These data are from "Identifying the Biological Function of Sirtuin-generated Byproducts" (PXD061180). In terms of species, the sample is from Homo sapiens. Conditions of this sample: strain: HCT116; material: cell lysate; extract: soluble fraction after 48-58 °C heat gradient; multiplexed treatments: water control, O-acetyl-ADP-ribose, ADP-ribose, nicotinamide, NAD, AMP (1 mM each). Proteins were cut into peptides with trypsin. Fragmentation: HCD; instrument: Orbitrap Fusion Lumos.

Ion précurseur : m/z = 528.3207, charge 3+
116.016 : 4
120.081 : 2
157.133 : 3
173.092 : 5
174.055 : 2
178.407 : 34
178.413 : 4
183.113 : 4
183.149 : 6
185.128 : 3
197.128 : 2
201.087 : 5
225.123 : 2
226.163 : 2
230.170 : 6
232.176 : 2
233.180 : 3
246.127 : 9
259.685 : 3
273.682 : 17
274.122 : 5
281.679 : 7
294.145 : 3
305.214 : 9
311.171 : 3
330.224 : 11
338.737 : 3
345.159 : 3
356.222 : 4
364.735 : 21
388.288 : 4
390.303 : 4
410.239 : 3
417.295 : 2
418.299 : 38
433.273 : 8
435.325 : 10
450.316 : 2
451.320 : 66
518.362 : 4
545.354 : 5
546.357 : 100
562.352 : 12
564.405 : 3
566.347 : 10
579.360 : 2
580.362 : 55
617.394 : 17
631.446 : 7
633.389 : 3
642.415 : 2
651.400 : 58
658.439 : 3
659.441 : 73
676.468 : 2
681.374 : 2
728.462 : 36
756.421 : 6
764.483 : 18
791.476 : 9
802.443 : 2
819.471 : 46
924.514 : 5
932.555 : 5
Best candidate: [TMTpro]-LQLC[Carbamidomethyl]LAEK[TMTpro]
Certainty: near certain
Modified residues: a TMTpro tag on the N-terminus, carbamidomethylation on C4 and a TMTpro tag on K8
Explained intensity: 69%
Bond coverage: 7 of 7
Neutral mass: 1581.940 Da
Order not shown by the fragments: none
Annotation:
157.133 → internal LA-CO
173.092 → internal AE-CO
185.128 → internal LA
201.087 → internal AE
226.163 → y1^2
246.127 → internal LC[Carbamidomethyl]-CO
274.122 → internal LC[Carbamidomethyl]
281.679 → y2-H2O^2
305.214 → whole tag
345.159 → internal C[Carbamidomethyl]LA
390.303 → a1
418.299 → b1
451.320 → y1
518.362 → a2
546.357 → b2
562.352 → y2-H2O
580.362 → y2
631.446 → a3
633.389 → y3-H2O
642.415 → b3-NH3
651.400 → y3
659.441 → b3
764.483 → y4
791.476 → a4
802.443 → b4-NH3
819.471 → b4
924.514 → y5
932.555 → b5